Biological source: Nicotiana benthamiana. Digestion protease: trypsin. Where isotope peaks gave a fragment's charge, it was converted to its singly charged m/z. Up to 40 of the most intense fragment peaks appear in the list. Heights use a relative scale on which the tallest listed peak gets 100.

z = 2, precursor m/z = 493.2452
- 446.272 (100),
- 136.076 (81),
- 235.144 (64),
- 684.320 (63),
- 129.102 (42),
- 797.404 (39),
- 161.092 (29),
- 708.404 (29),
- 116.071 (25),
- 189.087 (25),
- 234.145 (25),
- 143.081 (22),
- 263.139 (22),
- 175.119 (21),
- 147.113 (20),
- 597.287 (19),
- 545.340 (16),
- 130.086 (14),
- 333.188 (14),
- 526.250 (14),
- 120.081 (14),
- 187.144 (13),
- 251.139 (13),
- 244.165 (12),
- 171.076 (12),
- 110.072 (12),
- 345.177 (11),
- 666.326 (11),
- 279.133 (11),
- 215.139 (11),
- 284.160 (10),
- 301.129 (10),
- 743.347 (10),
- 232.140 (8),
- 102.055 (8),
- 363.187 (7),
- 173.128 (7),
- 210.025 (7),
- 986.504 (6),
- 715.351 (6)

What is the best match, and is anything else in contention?
STISAYESK
Assignment confidence: high
Also possible: none found

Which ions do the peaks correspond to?
- 147.113: y1
- 234.145: y2
- 363.187: y3
- 526.250: y4
- 597.287: y5
- 684.320: y6
- 797.404: y7
- 189.087: b2
- 129.102: y1-H2O
- 130.086: y1-NH3
- 345.177: y3-H2O
- 171.076: b2-H2O
- 284.160: b3-H2O
- 161.092: a2
- 187.144: internal TI-CO
- 215.139: internal TI
- 102.055: Imm-E
- 136.076: Imm-Y

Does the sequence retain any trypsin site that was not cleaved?
None present.

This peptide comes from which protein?
Exocyst complex component SEC5 (LOC104222125, A0A1U7W332, Nicotiana sylvestris), residues 599 to 607; the same sequence is also encoded elsewhere (other genes: 2).